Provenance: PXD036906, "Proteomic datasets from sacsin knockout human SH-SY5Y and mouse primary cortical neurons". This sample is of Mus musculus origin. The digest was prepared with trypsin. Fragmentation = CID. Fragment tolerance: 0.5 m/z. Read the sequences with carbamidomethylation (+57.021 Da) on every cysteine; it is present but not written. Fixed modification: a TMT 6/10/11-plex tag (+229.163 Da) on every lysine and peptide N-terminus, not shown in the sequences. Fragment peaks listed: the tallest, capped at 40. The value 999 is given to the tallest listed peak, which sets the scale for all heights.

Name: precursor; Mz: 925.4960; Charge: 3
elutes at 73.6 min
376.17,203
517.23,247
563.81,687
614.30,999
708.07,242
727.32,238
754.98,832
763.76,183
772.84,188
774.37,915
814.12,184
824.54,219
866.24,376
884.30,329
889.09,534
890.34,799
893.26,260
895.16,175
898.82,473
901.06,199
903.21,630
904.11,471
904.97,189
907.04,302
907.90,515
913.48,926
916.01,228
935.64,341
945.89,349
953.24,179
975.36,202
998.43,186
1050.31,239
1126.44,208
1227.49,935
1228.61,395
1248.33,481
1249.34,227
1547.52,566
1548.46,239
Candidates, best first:
1. SSLPISLQATPTTPATLSASSSAGGSR, very likely, 90%
Modifications: only the fixed ones; Theoretical neutral mass: 2773.4661 Da; Error: +0.0 ppm; Bonds covered: 11 of 26; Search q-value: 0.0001; Measured neutral mass: 2773.466 Da; Order taken from the database: S1-L3, L7-A9, P11-T13, P14-T16, S20-R27
Fragment assignments: 376.17 [y4 or a2], 517.23 [b3], 563.81 [b9²⁺], 614.30 [b4], 708.07 [y8], 727.32 [b5], 754.98 [b13-H2O²⁺], 763.76 [b13²⁺], 774.37 [y17²⁺], 814.12 [b6], 824.54 [y18²⁺], 866.24 [y10], 898.82 [b16²⁺], 945.89 [b17-H2O²⁺], 998.43 [b18²⁺], 1126.44 [b9], 1227.49 [b10], 1248.33 [y14], 1249.34 [y14 M+1], 1547.52 [y17], 1548.46 [y17 M+1]